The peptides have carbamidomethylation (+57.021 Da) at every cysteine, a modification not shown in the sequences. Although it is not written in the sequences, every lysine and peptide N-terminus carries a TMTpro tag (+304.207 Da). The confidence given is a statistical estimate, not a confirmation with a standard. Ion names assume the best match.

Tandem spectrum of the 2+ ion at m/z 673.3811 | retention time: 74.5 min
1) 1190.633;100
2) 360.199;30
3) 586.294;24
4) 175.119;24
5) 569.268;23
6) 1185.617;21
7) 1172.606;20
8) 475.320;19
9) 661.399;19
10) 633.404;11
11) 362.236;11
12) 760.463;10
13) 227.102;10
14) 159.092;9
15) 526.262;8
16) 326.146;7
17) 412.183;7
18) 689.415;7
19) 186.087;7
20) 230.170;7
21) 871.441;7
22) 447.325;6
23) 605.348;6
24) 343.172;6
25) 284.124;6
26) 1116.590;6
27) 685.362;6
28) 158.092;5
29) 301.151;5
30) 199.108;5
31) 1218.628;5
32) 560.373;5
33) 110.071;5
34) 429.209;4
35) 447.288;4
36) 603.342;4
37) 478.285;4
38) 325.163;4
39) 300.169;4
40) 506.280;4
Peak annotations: 175.119 y1, 360.199 y3, 586.294 y5, 685.362 y6, 871.441 y7, 362.236 b1, 475.320 b2, 661.399 b3, 760.463 b4, 158.092 y1-NH3, 343.172 y3-NH3, 569.268 y5-NH3, 447.325 a2, 633.404 a3, 186.087 internal GQ, 199.108 internal PE-CO, 227.102 internal PE, 284.124 internal PEG, 300.169 internal LW, 412.183 internal PEGQ, 159.092 immonium W
Sequence: GLWVPEGQR 99%
Theoretical neutral mass: 1344.7475 Da
Precursor error: +0.1 ppm
Cleavages seen: 6 of 8
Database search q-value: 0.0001

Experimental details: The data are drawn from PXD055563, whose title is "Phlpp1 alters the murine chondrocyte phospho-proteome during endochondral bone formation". organism=Mus musculus. Experimental condition: material: chondrocytes; extract: total protein (unenriched); fraction: 08. The proteins had been digested by trypsin. The instrument used was Orbitrap Fusion Lumos.